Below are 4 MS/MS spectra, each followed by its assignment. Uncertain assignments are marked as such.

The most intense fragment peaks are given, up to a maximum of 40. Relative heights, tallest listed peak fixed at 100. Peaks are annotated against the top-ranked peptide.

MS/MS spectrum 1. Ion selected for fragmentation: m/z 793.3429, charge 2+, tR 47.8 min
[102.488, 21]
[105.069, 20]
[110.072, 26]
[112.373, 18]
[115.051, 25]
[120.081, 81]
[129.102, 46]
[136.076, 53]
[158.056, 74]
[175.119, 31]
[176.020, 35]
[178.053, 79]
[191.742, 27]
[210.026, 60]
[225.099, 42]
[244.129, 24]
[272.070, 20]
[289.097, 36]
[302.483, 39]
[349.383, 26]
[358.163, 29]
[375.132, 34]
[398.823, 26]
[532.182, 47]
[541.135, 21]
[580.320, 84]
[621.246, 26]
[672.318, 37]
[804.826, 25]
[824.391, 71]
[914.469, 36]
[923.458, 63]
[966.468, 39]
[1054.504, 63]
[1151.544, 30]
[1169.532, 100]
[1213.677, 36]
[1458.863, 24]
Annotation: 129.102 y1-H2O, 136.076 imm(Y), 158.056 b1, 244.129 y2-NH3, 272.070 b2-NH3, 289.097 b2, 375.132 MQD internal, 532.182 b4, 580.320 y4, 824.391 y6, 923.458 y7, 1054.504 y8, 1169.532 y9
Proposed sequence: (carb)-NMQDMVEDYRNK (confidence 0.75)
Observed mass: 1584.671 Da

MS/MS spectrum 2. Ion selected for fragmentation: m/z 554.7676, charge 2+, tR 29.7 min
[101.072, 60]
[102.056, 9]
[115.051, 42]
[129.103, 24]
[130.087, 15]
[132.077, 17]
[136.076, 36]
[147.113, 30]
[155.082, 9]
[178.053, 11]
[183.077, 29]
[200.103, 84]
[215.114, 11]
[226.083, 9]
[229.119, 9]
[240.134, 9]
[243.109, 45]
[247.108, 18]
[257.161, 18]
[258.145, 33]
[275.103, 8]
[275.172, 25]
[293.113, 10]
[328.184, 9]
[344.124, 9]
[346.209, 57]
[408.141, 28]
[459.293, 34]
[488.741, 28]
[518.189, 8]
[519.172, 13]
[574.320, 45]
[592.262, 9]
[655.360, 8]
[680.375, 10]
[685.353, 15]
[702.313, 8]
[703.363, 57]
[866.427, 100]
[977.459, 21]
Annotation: 101.072 imm(Q), 102.056 imm(E), 115.051 b1, 129.103 y1-H2O, 130.087 y1-NH3, 136.076 imm(Y), 147.113 y1, 200.103 AQ internal, 215.114 a2, 226.083 b2-NH3, 229.119 DI internal, 243.109 b2, 257.161 y2-H2O, 258.145 y2-NH3, 275.103 YE-H2O internal, 275.172 y2, 293.113 YE internal, 346.209 y3, 408.141 YED internal, 459.293 y4, 488.741 y8-H2O^2+, 518.189 b4-NH3, 574.320 y5, 685.353 y6-H2O, 703.363 y6, 866.427 y7, 977.459 y8-NH3
Proposed sequence: (carb)-AQYEDIAQK (confidence 0.85)
Matched intensity: 84% | Observed mass: 1107.521 Da

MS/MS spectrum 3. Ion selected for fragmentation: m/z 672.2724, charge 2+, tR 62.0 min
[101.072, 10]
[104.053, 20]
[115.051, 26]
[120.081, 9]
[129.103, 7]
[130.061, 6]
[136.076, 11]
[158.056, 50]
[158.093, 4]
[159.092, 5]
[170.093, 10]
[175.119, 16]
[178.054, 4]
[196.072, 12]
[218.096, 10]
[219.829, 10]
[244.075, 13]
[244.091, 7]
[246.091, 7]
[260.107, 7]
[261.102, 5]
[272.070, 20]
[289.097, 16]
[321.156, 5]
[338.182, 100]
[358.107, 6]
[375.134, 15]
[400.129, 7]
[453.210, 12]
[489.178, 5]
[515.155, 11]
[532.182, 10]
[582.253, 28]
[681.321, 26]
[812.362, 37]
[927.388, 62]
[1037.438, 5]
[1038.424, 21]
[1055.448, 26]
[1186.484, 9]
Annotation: 101.072 imm(Q), 104.053 imm(M), 130.061 a1, 136.076 imm(Y), 158.056 b1, 158.093 y1-NH3, 175.119 y1, 244.091 QD internal, 260.107 MQ internal, 261.102 a2, 272.070 b2-NH3, 289.097 b2, 321.156 y2-NH3, 338.182 y2, 375.134 MQD internal, 400.129 b3-NH3, 453.210 y3, 515.155 b4-NH3, 532.182 b4, 582.253 y4, 681.321 y5, 812.362 y6, 927.388 y7, 1037.438 y8-H2O, 1038.424 y8-NH3, 1055.448 y8, 1186.484 y9
Proposed sequence: (carb)-NMQDMVEDYR (confidence 0.70)
Observed mass: 1342.530 Da

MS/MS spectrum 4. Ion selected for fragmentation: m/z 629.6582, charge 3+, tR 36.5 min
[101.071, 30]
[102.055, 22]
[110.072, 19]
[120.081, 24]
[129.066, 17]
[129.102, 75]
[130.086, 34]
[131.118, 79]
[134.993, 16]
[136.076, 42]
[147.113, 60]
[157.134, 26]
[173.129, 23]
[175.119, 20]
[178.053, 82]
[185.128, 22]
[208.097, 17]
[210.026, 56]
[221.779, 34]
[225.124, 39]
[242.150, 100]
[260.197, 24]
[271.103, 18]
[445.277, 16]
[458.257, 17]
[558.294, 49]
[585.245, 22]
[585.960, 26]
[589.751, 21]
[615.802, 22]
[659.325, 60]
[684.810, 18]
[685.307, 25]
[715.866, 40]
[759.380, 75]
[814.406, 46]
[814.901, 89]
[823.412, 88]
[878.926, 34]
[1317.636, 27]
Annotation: 101.071 imm(Q), 102.055 imm(E), 129.102 y1-H2O, 130.086 y1-NH3, 147.113 y1, 157.134 AL-CO internal, 185.128 AL internal, 225.124 b2-NH3, 242.150 b2, 260.197 y2, 445.277 y4, 458.257 y8^2+, 558.294 y10^2+, 615.802 y11^2+, 659.325 y12^2+, 715.866 y13^2+, 759.380 y14^2+, 814.406 y15-H2O^2+, 814.901 y15-NH3^2+, 823.412 y15^2+, 878.926 y16-NH3^2+, 1317.636 y12
Proposed sequence: LQQSISDAEQRGENALK (confidence 0.99)
Matched intensity: 64% | Observed mass: 1885.953 Da

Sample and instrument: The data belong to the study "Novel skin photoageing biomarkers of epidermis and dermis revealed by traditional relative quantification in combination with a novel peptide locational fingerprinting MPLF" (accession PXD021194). organism=Homo sapiens. Protease for the digest: trypsin. These are HCD spectra acquired on Q Exactive.